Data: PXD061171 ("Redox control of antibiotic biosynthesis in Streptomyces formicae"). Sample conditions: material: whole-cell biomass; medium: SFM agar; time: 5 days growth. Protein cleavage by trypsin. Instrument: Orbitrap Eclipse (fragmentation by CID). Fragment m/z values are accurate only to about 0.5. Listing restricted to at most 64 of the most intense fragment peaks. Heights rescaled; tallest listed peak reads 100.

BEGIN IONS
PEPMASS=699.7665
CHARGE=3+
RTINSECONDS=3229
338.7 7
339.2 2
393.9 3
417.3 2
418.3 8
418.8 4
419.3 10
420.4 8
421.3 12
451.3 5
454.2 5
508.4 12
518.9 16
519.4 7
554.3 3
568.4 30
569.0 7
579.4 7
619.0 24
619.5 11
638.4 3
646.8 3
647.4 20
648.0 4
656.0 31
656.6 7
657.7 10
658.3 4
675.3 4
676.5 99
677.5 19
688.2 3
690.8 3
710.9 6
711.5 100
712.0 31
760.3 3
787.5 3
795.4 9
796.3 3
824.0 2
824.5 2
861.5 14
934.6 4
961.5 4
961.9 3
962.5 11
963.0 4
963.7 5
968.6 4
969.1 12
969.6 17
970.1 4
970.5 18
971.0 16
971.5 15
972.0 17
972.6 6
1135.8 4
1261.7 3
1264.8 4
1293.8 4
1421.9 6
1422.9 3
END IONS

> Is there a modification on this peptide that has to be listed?
Yes. Modification entry: a TMTpro tag on the N-terminus, a TMTpro tag on K1 and a TMTpro tag on K12.

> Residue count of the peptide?
It has 12 residues.

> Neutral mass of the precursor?
Applying (m/z − 1.00728) × 3 yields 2096.278 Da.

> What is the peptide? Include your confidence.
[TMTpro]-K[TMTpro]VAEVTGQPAGK[TMTpro] - 99%

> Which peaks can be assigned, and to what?
ion	m/z
y1	451.3
y2	508.4
y3	579.4
y4	676.5
y6	861.5
y7	962.5
y10	1261.7
b2^2	418.8
b4^2	518.9
b5	1135.8
b5^2	568.4
b6^2	619.0
b7	1293.8
b7^2	647.4
b8	1421.9
b8^2	711.5
b10^2	795.4
b11^2	824.0
y5-NH3	787.5
y4+i	677.5
b8+i	1422.9

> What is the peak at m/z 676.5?
The ion at m/z 676.5 is y4, corresponding to the last 4 residues (PAGK), charge 1+.